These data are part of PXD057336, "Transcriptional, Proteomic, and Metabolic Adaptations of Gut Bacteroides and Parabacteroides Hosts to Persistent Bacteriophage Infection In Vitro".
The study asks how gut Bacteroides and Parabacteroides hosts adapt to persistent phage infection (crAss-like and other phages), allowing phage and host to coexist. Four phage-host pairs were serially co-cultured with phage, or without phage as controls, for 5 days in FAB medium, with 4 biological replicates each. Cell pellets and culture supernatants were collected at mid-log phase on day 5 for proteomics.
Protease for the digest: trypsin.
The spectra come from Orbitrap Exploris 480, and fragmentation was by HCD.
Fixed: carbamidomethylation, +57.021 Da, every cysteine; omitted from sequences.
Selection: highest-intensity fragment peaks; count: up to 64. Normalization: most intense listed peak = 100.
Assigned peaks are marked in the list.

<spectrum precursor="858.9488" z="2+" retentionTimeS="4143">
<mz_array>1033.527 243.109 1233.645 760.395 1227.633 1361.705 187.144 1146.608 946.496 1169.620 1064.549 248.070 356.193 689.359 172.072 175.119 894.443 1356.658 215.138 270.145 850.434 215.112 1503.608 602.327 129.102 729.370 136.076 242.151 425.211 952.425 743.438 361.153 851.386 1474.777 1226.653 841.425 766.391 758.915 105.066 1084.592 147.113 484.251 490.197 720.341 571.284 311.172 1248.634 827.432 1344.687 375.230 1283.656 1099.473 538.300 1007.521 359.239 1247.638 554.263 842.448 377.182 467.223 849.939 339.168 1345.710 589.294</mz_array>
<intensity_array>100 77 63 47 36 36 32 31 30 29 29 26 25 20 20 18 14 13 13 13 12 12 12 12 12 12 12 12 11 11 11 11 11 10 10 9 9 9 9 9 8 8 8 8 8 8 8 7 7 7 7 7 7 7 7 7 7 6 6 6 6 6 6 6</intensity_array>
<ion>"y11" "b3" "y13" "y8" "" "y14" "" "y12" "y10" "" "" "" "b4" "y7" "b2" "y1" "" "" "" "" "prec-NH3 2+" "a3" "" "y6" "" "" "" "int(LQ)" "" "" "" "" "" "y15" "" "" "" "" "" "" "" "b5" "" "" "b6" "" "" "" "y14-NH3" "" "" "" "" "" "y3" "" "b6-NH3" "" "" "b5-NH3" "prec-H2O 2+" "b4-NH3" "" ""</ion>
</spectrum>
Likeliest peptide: NGALQSISSVASGGEIAR
Estimated confidence: 0.99
PTMs: none
Calculated monoisotopic mass: 1715.8802 Da
Precursor mass error: +1.6 ppm
Explained intensity: 55%
Cleavages seen: 12 of 17
Source protein: DNA repair protein RecN (recN, A0A6N2W079)
Location: 419-436
Taxon: Bacteroides intestinalis
Observed mass: 1715.883 Da